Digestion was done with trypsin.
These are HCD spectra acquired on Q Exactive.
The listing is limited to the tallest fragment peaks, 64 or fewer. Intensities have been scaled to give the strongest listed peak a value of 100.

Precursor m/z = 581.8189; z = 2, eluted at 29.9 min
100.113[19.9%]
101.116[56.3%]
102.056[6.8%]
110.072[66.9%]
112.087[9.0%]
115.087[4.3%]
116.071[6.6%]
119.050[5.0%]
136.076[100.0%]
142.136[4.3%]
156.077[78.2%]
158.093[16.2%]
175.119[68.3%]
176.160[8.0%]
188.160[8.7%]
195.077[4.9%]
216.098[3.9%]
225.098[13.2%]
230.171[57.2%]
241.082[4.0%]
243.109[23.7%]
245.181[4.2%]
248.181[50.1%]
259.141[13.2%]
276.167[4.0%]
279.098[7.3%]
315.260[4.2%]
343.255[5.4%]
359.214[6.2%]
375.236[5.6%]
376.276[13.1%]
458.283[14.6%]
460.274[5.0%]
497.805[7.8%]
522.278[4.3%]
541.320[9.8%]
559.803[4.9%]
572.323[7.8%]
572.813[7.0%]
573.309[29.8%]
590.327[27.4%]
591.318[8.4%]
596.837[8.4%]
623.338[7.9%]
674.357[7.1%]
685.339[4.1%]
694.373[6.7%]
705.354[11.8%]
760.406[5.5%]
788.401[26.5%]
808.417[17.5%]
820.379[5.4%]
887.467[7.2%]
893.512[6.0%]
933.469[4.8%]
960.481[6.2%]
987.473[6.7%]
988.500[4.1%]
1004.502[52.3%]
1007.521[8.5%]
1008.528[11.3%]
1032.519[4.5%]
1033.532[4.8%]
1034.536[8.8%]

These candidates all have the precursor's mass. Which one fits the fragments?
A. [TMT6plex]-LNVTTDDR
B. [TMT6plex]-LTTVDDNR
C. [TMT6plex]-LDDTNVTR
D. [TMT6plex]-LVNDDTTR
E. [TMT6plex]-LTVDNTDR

[TMT6plex]-LDDTNVTR, labeled C.

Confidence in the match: firm
Annotated peaks: 112.09 imm R-NH3 | 158.09 y1-NH3 | 175.12 y1 | 230.17 tag ion | 259.14 y2-NH3 | 276.17 y2 | 315.26 a1 | 343.26 b1 | 375.24 y3 | 458.28 b2 | 572.81 precursor-H2O 2+ | 573.31 b3 | 590.33 y5 | 674.36 b4 | 705.35 y6 | 760.41 a5 | 788.40 b5 | 820.38 y7 | 887.47 b6